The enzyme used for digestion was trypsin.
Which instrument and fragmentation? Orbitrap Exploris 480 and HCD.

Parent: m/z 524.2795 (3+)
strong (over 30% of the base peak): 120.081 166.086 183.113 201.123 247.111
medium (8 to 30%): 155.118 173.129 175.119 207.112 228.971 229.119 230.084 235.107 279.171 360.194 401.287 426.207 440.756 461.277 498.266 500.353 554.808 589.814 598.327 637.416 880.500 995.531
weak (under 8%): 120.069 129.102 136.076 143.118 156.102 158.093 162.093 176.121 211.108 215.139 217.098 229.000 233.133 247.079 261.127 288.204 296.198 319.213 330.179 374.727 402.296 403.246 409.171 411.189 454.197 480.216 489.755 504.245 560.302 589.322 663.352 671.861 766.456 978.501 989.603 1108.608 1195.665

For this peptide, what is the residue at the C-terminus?
R, arginine.

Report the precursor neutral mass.
1569.817 Da = 3 × (m/z − 1.00728).

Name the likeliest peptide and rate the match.
EVFSLDNEHVLLR
Confidence in the match: 99%

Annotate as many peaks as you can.
120.08 immonium F, 158.09 y1-NH3, 175.12 y1, 176.12 y1 isotope, 201.12 a2, 207.11 int FS-CO, 211.11 b2-H2O, 217.10 int FS-H2O, 229.12 b2, 235.11 int FS, 288.20 y2, 319.21 y5 2+, 374.73 y6-H2O 2+, 401.29 y3, 440.76 y7 2+, 489.76 y8-NH3 2+, 498.27 y8 2+, 500.35 y4, 554.81 y9 2+, 589.32 y10-H2O 2+, 589.81 y10-NH3 2+, 598.33 y10 2+, 637.42 y5, 663.35 y11-NH3 2+, 671.86 y11 2+, 766.46 y6, 880.50 y7, 978.50 y8-NH3, 995.53 y8, 1108.61 y9